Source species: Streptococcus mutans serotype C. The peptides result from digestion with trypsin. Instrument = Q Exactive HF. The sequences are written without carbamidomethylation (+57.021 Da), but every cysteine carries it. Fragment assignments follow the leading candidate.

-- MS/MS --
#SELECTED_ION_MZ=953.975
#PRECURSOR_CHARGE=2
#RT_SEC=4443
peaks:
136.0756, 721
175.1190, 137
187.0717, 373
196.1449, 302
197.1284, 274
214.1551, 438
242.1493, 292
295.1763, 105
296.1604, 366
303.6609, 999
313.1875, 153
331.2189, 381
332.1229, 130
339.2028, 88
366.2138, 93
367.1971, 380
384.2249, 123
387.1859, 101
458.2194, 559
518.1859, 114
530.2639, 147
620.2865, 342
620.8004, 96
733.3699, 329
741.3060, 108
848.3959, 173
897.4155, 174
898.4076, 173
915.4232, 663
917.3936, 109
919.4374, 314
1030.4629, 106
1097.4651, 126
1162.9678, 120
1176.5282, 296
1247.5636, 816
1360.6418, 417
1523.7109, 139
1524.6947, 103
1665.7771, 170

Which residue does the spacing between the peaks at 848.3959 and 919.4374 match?
Measured gap 71.0415 versus residue mass 71.0371: a match to alanine (A).

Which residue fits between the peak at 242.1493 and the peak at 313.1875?
Taking the difference yields 71.0382, in agreement with alanine (A), residue mass 71.0371.

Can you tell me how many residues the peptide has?
It contains 17 residues.

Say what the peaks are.
Imm-Y at 136.0756, internal-AD at 187.0717, a2 at 214.1551, b2 at 242.1493, b3-H2O at 295.1763, b3-NH3 at 296.1604, b3 at 313.1875, b4-H2O at 366.2138, b4-NH3 at 367.1971, b4 at 384.2249, y3-NH3 at 387.1859, internal-LTDQ at 458.2194, b5-NH3 at 530.2639, y5 at 620.2865, y6 at 733.3699, y7 at 848.3959, y8 at 919.4374, y9-NH3 at 1030.4629, y10 at 1176.5282, y11 at 1247.5636, y12 at 1360.6418, y13 at 1523.7109, y15 at 1665.7771

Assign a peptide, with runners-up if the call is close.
{"QIAAYLAEQADLTDQEK": "confident, 99%"}

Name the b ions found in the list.
b2, b3 and b4.

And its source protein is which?
Glycine--tRNA ligase beta subunit (glyS, Q8CWY5), residues 366 to 382.